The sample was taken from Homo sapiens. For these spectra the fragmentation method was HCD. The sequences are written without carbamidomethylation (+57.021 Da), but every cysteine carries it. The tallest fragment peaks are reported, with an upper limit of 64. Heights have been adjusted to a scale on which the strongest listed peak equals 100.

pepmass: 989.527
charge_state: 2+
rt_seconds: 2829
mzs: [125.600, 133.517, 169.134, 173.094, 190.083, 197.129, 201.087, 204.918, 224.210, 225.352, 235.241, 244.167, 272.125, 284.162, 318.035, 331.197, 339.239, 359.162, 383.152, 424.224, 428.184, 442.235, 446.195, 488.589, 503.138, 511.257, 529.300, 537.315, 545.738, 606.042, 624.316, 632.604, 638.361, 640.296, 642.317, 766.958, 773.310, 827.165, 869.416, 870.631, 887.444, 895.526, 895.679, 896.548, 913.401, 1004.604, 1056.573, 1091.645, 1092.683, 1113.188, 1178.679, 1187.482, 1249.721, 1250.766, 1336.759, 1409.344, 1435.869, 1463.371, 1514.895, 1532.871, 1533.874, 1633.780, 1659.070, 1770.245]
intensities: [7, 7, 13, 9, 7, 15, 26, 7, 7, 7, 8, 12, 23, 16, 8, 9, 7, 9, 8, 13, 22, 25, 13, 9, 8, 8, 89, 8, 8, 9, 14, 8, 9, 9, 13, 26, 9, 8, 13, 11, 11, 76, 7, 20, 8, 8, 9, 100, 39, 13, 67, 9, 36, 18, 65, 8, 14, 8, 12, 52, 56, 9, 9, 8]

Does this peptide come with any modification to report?
No, none.

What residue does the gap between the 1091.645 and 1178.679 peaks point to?
The observed gap, 87.034, agrees with the residue mass of serine (S), 87.032.

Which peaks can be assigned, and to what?
244.167 y_2 | 331.197 y_3 | 529.300 y_5 | 895.526 y_9 | 1091.645 y_11 | 1178.679 y_12 | 1249.721 y_13 | 1336.759 y_14 | 1532.871 y_16 | 201.087 b_2 | 272.125 b_3 | 359.162 b_4 | 446.195 b_5 | 642.317 b_7 | 537.315 y_11-H2O^2+ | 428.184 b_5-H2O | 869.416 b_10-H2O | 173.094 a_2 | 169.134 internal PV-CO | 197.129 internal PV | 284.162 internal SPV | 442.235 internal PVSAS | 1533.874 y_16 iso1

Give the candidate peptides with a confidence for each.
1. AEASSPVSASPVPVGIPTSPK (99%)

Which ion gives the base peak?
The peak at m/z 1091.645 is the ion y_11, which here means the last 11 residues (PVPVGIPTSPK), charge 1+.